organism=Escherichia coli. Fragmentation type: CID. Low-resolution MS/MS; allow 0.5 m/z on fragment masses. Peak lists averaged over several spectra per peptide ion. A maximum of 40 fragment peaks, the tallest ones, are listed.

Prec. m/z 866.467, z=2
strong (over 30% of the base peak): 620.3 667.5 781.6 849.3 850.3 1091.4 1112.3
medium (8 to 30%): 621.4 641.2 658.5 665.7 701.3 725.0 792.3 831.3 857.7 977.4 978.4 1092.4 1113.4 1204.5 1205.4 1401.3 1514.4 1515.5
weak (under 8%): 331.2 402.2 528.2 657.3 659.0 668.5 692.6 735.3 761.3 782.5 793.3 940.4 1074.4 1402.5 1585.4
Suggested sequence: AVLDELNKGGDFAALAK (99%)
Cleavages seen: 12 of 16
Protein: Periplasmic chaperone PpiD (ppiD, P0ADY1)
Position in protein: 284-300
Taxon: Escherichia coli
Residues the ladder does not order: A1-V2, F12-A13, L15-K17
Identified fragments:
m/z 331.2: y3
m/z 402.2: y4
m/z 620.3: y6
m/z 735.3: y7
m/z 792.3: y8
m/z 849.3: y9
m/z 977.4: y10
m/z 1091.4: y11
m/z 1204.5: y12
m/z 667.5: y13^2
m/z 725.0: y14^2
m/z 781.6: y15^2
m/z 528.2: b5
m/z 641.2: b6
m/z 940.4: b9
m/z 1112.3: b11
m/z 665.7: b13^2
m/z 701.3: b14^2
m/z 1074.4: y11-17
m/z 658.5: y13-18^2
m/z 831.3: y9-18 or y16^2
m/z 621.4: y6 isotope
m/z 793.3: y8 isotope
m/z 850.3: y9 isotope
m/z 978.4: y10 isotope
m/z 1092.4: y11 isotope
m/z 1113.4: b11 isotope
m/z 1205.4: y12 isotope